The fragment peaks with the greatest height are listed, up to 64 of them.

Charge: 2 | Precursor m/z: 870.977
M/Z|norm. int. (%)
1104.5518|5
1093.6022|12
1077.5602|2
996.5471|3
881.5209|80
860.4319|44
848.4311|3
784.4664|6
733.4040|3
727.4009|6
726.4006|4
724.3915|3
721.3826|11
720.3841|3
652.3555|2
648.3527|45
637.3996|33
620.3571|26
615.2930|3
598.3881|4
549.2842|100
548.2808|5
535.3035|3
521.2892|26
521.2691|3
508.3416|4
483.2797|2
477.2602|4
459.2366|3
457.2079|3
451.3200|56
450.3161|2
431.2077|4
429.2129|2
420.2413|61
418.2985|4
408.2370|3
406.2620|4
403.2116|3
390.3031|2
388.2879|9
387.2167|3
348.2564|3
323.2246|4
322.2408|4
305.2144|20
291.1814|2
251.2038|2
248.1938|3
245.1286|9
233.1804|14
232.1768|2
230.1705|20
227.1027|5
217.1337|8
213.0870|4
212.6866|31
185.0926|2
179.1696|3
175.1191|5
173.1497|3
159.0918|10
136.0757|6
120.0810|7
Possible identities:
1. (tmtpro)-DEVPDPFWK(tmtpro), 0.99
Modifications: a TMTpro tag on the N-terminus and a TMTpro tag on K9; Explained intensity: 74%; Protein's organism: Rattus norvegicus; Observed mass: 1739.939 Da; Stretches of unproven order: none
Ion assignments: 549.2842 (b2+) | 881.5209 (y4+) | 420.2413 (b1+) | 451.3200 (y1+) | 648.3527 (b3+) | 860.4319 (b5+) | 637.3996 (y2+) | 521.2892 (a2+) | 620.3571 (a3+) | 305.2144 (intact tag) | 1093.6022 (y6+) | 159.0918 (imm(W)) | 245.1286 (PF internal) | 217.1337 (PF-CO internal) | 120.0810 (imm(F)) | 784.4664 (y3+) | 727.4009 (b4-H2O+) | 1104.5518 (b7+) | 213.0870 (PD internal) | 431.2077 (PFW internal) | 457.2079 (PDPF internal) | 996.5471 (y5+) | 652.3555 (y8-H2O++) | 185.0926 (PD-CO internal)

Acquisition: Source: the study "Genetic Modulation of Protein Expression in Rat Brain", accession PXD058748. The sample is from Rattus norvegicus. Sample details: material: whole brain. The proteins were cleaved with trypsin. Instrument: Orbitrap Fusion; fragmentation: HCD.